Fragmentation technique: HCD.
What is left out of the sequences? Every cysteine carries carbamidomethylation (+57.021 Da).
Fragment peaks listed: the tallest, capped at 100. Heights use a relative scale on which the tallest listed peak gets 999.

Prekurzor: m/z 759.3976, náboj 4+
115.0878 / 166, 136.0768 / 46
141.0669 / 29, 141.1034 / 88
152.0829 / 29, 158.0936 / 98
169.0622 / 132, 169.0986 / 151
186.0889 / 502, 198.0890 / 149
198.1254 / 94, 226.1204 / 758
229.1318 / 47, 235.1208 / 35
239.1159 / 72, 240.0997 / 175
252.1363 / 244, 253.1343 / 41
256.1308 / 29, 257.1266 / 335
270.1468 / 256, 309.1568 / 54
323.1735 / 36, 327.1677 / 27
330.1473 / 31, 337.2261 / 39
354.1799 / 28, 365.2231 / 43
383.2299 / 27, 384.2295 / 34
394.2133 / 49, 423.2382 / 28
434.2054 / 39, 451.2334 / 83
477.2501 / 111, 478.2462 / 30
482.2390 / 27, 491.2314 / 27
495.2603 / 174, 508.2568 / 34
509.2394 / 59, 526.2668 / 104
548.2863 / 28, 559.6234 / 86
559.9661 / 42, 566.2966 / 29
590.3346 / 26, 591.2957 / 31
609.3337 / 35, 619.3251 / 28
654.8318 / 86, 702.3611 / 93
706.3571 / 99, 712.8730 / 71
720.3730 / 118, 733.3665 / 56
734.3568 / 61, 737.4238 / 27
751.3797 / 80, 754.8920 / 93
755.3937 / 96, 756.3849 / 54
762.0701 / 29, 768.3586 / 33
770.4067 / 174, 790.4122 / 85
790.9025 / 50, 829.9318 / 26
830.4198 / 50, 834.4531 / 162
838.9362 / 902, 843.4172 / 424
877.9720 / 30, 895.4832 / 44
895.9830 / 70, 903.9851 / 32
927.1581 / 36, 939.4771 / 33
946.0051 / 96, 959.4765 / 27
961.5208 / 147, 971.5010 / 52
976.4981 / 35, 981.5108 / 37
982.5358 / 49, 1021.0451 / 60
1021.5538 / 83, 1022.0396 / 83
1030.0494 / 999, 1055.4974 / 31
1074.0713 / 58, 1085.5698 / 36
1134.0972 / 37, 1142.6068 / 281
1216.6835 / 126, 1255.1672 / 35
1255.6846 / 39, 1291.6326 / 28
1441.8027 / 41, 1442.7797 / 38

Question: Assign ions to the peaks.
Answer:
253.1343 → y2
756.3849 → y6
843.4172 → y7
1055.4974 → y9
654.8318 → y11++
754.8920 → y13++
790.4122 → y14++
838.9362 → y15++
559.6234 → y15+++
895.4832 → y16++
946.0051 → y17++
1030.0494 → y19++
1142.6068 → y21++
762.0701 → y21+++
1255.1672 → y23++
186.0889 → b2
257.1266 → b3
354.1799 → b4
526.2668 → b6
751.3797 → b8
976.4981 → b10
235.1208 → y2-H2O
1291.6326 → y11-NH3
702.3611 → y12-H2O++
829.9318 → y15-H2O++
1021.0451 → y19-H2O++
1085.5698 → y20-NH3++
1134.0972 → y21-NH3++
169.0622 → b2-NH3
239.1159 → b3-H2O
240.0997 → b3-NH3
508.2568 → b6-H2O
509.2394 → b6-NH3
733.3665 → b8-H2O
734.3568 → b8-NH3
830.4198 → b9-H2O
959.4765 → b10-NH3
158.0936 → a2
229.1318 → a3
141.1034 → int. AP-CO
169.0986 → int. AP
198.1254 → int. PQ-CO
226.1204 → int. PQ
252.1363 → int. PAT-H2O
256.1308 → int. PAS
270.1468 → int. PAT
309.1568 → int. TPQ-H2O
323.1735 → int. PQP
327.1677 → int. TPQ
383.2299 → int. PATI
394.2133 → int. PQPA
451.2334 → int. PQPQ
495.2603 → int. PATPQ
548.2863 → int. PQPQP
619.3251 → int. PQPQPA
136.0768 → immonium Y
755.3937 → y13++ iso1
895.9830 → y16++ iso1
1021.5538 → y19-H2O++ iso1

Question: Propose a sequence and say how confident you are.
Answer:
- NAAPATPQPQPATIPASLPRPDSPYSRPH, probability 99%

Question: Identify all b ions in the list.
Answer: b2, b3, b4, b6, b8 and b10.

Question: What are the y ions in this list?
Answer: y2, y6, y7, y9, y11, y13, y14, y15, y16, y17, y19, y21 and y23.

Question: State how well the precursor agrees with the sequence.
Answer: Theoretical m/z = 759.3928, thus error = +6.3 ppm.

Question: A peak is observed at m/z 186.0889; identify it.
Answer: Peak at m/z 186.0889, assigned b2: the first 2 residues (NA), charge 1+.